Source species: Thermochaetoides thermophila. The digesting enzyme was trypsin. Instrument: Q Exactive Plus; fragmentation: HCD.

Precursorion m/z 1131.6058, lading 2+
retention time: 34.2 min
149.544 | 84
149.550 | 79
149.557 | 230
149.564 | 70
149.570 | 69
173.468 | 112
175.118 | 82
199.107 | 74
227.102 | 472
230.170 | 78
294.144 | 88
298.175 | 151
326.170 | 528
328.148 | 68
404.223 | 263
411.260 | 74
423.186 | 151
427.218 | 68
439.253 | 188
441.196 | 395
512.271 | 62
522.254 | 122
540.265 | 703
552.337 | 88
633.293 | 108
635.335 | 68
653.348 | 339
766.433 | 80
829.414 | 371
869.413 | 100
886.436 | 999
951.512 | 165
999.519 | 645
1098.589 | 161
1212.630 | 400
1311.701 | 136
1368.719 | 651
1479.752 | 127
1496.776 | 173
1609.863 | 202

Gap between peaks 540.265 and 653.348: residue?
The residue matching the gap of 113.083 is leucine or isoleucine (L/I), residue mass 113.084.

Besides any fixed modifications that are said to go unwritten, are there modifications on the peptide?
Yes, record acetylation on the N-terminus.

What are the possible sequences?
(ac)-ATPEVILQGVNVLGPVNDTQR
ID confidence: 99%

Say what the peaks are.
175.118 y1; 199.107 internal TP; 227.102 internal PE; 294.144 b3-18; 326.170 internal PEV; 328.148 internal TPE; 404.223 y3; 423.186 b4-18; 427.218 internal TPEV; 439.253 internal PEVI; 441.196 b4; 512.271 a5; 522.254 b5-18; 540.265 b5; 552.337 internal PEVIL; 633.293 y5; 635.335 b6-18; 653.348 b6; 766.433 b7; 829.414 y7; 869.413 y8-17; 886.436 y8; 951.512 b9; 999.519 y9; 1098.589 y10; 1212.630 y11; 1311.701 y12; 1368.719 y13; 1479.752 y14-17; 1496.776 y14; 1609.863 y15

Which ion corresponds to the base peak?
m/z 886.436 is due to y8, that is, the last 8 residues (GPVNDTQR), charge 1+.

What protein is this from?
Malate synthase (CTHT_0012510, G0S166, Chaetomium thermophilum), residues 2 to 22.